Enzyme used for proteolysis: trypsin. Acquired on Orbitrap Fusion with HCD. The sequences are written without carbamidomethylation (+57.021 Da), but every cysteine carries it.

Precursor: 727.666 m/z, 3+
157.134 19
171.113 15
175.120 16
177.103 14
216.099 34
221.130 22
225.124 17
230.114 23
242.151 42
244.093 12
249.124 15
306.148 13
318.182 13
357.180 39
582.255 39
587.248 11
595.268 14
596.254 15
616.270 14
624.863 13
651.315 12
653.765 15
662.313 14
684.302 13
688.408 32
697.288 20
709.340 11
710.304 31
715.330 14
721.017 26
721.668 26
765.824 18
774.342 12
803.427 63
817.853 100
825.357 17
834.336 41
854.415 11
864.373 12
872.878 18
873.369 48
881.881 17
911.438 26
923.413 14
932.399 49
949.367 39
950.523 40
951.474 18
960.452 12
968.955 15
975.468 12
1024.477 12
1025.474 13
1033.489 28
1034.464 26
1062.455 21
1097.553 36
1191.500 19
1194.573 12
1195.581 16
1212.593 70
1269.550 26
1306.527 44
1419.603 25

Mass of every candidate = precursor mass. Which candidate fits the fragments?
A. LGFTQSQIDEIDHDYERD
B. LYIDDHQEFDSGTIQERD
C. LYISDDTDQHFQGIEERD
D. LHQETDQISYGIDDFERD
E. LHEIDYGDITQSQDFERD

The peptide is LGFTQSQIDEIDHDYERD (A).

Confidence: secure, 99%
Labelled peaks:
817.853: y13^2
932.399: y15^2
1306.527: y10
242.151: internal QI
834.336: y6
582.255: y4
357.180: internal QID
949.367: y7
216.099: internal QS
710.304: y11^2
1034.464: y17^2
721.668: precursor-H2O^3
1419.603: y11
230.114: internal TQ
221.130: internal FT-CO
1062.455: y8
697.288: y5
1191.500: y9
765.824: y12-NH3^2
881.881: y14^2
249.124: internal FT
171.113: b2
653.765: y10^2
596.254: y9^2
923.413: y15-H2O^2
318.182: b3
306.148: internal GFT
774.342: y12^2
1024.477: b17^2
587.248: y9-H2O^2